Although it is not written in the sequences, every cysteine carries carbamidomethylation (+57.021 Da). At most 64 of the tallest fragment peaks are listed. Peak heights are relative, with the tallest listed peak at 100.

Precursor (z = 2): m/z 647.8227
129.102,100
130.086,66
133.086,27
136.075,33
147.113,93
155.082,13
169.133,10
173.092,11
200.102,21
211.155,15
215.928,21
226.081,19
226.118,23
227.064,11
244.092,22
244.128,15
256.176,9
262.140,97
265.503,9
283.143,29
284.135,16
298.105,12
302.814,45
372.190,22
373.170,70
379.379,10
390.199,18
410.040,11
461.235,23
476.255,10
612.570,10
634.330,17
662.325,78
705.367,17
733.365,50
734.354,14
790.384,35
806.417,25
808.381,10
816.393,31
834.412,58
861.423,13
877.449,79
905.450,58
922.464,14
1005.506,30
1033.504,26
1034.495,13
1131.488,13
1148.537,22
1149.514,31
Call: RVYGGEATAQDK (confidence 0.99)
PTMs: none; Precursor error: -0.4 ppm; Cleavages seen: 8 of 11; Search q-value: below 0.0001; Protein match: Fumarate reductase flavoprotein subunit (frdA, B4EWY7); Protein positions: 579-590; Species: Proteus mirabilis; Residues whose order the peaks leave open: R1-V2, Y3-G4, G5-E6
Fragment assignments: 129.102 is y1-H2O; 130.086 is y1-NH3; 136.075 is Imm-Y; 147.113 is y1; 155.082 is internal AT-H2O; 173.092 is internal AT; 200.102 is internal AQ; 244.092 is internal QD; 244.128 is y2-H2O; 256.176 is b2; 262.140 is y2; 372.190 is y3-H2O; 373.170 is y3-NH3; 390.199 is y3; 461.235 is y4; 476.255 is b4; 634.330 is a6; 662.325 is b6; 705.367 is a7; 733.365 is b7; 806.417 is a8; 816.393 is b8-H2O; 834.412 is b8; 877.449 is a9; 905.450 is b9; 1005.506 is a10; 1033.504 is b10; 1148.537 is b11

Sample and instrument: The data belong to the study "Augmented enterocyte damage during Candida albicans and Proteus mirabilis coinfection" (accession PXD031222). Organisms in this study: Candida albicans and Proteus mirabilis HI4320. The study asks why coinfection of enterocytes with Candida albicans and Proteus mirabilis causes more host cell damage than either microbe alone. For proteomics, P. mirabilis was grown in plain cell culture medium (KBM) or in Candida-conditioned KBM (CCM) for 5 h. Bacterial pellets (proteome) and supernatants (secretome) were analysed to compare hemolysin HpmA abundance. Sample details: strain: HI4320; medium: KBM cell culture medium; treatment: none (unconditioned medium); time: 5 h. Digestion was done with trypsin. Instrument = Q Exactive HF.